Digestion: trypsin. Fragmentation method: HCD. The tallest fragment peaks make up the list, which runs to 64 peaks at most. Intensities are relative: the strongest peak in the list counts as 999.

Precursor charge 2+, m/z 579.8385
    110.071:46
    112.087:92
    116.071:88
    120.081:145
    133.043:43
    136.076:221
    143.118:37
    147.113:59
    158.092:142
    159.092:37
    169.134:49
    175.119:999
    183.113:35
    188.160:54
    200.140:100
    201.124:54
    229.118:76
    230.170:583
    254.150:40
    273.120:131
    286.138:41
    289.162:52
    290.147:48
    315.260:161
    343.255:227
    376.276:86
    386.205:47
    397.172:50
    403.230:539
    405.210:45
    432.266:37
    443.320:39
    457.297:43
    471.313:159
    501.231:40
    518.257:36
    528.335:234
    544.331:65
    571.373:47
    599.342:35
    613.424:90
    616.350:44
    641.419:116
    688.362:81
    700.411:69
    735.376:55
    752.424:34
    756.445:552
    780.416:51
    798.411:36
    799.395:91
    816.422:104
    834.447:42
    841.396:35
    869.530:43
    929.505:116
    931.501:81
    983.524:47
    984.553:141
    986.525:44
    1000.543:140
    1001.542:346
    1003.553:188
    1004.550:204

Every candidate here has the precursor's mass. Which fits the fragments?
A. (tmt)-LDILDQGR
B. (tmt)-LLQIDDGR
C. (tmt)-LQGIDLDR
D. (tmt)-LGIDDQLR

Candidate C.

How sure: very strong, 99%
Annotation:
175.119 → y1+
290.147 → y2+
403.230 → y3+
518.257 → y4+
688.362 → y6+
816.422 → y7+
343.255 → b1+
471.313 → b2+
528.335 → b3+
641.419 → b4+
756.445 → b5+
869.530 → b6+
984.553 → b7+
158.092 → y1-NH3+
273.120 → y2-NH3+
386.205 → y3-NH3+
501.231 → y4-NH3+
798.411 → y7-H2O+
799.395 → y7-NH3+
315.260 → a1+
443.320 → a2+
613.424 → a4+
201.124 → int. ID-CO
229.118 → int. ID
286.138 → int. GID
112.087 → imm R-NH3
230.170 → cleaved tag